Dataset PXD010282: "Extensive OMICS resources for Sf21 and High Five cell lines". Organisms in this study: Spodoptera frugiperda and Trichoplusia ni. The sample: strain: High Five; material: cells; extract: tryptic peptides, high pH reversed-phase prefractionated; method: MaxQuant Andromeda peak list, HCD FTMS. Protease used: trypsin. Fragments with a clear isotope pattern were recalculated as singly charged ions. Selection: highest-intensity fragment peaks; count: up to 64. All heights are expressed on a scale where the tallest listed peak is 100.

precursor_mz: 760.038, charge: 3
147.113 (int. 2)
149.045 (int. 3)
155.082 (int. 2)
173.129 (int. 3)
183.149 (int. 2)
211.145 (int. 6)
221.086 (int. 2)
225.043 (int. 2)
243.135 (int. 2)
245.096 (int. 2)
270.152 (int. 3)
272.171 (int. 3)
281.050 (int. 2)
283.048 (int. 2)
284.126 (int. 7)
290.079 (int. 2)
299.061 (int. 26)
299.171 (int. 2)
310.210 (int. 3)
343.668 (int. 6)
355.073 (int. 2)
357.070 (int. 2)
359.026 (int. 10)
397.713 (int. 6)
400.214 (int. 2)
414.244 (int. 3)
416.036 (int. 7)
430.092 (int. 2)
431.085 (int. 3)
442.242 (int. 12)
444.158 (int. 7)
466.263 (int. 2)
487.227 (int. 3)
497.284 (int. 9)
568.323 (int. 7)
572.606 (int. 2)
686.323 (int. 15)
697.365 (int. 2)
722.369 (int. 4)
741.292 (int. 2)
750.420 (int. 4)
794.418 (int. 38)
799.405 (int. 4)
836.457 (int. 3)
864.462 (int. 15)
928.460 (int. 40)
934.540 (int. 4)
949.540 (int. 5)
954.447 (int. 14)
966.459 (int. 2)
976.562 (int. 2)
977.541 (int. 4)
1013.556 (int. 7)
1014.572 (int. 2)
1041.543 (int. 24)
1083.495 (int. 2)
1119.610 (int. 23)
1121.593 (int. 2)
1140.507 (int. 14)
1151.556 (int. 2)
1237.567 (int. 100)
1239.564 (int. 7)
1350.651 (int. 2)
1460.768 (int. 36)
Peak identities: int(PG) = 155.082, int(IP-CO) = 183.149, int(IP) = 211.145, int(LE) = 243.135, int(PM[Oxidation]) = 245.096, b5²⁺ = 270.152, y2 = 272.171, int(PGE) = 284.126, int(EC[Carbamidomethyl]) = 290.079, b6²⁺ = 343.668, y7²⁺ = 397.713, b7²⁺ = 400.214, b4 = 442.242, int(PGEC[Carbamidomethyl]) = 444.158, int(PM[Oxidation]LE) = 487.227, y4 = 497.284, y5 = 568.323, y6 = 697.365, y7 = 794.418, b8-CH4SO = 864.462, b8 = 928.460, y8 = 954.447, b9-CH4SO = 977.541, b9 = 1041.543, y9 = 1083.495, y10 = 1140.507, y11 = 1237.567, y12 = 1350.651
Peptide call: RDGIPM[Oxidation]LEIPGEC[Carbamidomethyl]PEAPQPR
Chance of being right: 99%
Mods: oxidation on M6 and carbamidomethylation on C13
Molecular formula: C96H156N28O32S2
Calculated monoisotopic mass: 2277.0882 Da
Intensity explained: 62%
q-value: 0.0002
Neutral mass: 2277.092 Da
Order not shown by the fragments: R1-I4, P17-Q18, P19-R20